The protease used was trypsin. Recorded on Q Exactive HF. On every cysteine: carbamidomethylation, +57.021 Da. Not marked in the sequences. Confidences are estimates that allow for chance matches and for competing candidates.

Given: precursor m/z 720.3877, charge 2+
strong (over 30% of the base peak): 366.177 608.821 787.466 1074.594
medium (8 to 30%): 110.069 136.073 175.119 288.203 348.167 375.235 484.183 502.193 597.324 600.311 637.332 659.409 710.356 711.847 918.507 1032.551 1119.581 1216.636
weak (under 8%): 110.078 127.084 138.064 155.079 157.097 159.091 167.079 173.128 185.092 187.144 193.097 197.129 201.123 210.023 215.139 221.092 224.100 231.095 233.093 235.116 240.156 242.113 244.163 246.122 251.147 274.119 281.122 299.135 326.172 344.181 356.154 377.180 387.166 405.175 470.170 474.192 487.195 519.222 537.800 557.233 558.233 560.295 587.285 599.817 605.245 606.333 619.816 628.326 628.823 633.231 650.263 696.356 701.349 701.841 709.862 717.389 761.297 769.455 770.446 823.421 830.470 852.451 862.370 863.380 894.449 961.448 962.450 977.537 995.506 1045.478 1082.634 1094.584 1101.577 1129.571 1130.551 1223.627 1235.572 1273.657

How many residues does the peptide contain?
Residue count: 13.

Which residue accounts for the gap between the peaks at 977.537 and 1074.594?
The peaks are 97.057 apart, matching proline (P) with residue mass 97.053.

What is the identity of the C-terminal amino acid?
It is arginine (R).

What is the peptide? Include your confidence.
DLHPFISSPAVTR
How sure: confident

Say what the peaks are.
110.069,immonium H
175.119,y1
201.123,a2
348.167,b3-18
366.177,b3
375.235,y3
537.800,y10(2+)
597.324,y11-18(2+)
606.333,y11(2+)
717.389,y7
830.470,y8
977.537,y9
1074.594,y10

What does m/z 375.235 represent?
m/z 375.235 is assigned as y3, that is, the last 3 residues (VTR), charge 1+.